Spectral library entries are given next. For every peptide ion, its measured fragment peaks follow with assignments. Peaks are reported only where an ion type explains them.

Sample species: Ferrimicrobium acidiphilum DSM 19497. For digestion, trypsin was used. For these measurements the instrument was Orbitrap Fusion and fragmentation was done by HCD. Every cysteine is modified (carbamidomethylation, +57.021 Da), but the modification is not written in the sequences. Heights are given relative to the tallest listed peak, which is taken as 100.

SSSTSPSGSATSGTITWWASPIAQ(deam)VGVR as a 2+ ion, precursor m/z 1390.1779
ion at 175.120, 10 y1
ion at 331.210, 23 y3
ion at 559.322, 16 y5
ion at 630.360, 19 y6
ion at 778.326, 7 b9
ion at 840.496, 82 y8
ion at 927.529, 75 y9
ion at 932.405, 9 b11-H2O
ion at 998.567, 69 y10
ion at 1019.432, 12 b12-H2O
ion at 1037.450, 11 b12
ion at 1165.593, 100 y23 2+
ion at 1184.644, 92 y11
ion at 1195.521, 9 b14
ion at 1209.111, 26 y24 2+
ion at 1290.585, 20 b15-H2O
ion at 1303.152, 8 y26 2+
ion at 1308.591, 20 b15
ion at 1370.726, 53 y12
ion at 1381.178, 31 parent-H2O 2+
ion at 1409.656, 12 b16
ion at 1471.775, 88 y13
ion at 1577.709, 12 b17-H2O
ion at 1584.862, 31 y14
ion at 1595.725, 15 b17
ion at 1742.919, 32 y16
ion at 1829.960, 30 y17
ion at 1852.842, 10 b19
ion at 1921.873, 8 b20-H2O
ion at 1931.009, 18 y18
Conf.: 98%

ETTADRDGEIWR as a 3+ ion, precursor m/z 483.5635
ion at 175.120, 8 y1
ion at 203.103, 6 a2
ion at 213.087, 9 b2-H2O
ion at 344.172, 5 y2-NH3
ion at 361.199, 24 y2
ion at 466.242, 27 y7 2+
ion at 474.285, 22 y3
ion at 514.750, 6 y8-H2O 2+
ion at 515.247, 7 y8-NH3 2+
ion at 523.757, 70 y8 2+
ion at 550.269, 13 y9-H2O 2+
ion at 559.275, 98 y9 2+
ion at 600.793, 13 y10-H2O 2+
ion at 609.799, 100 y10 2+
ion at 957.396, 12 b9-H2O
Conf.: 99%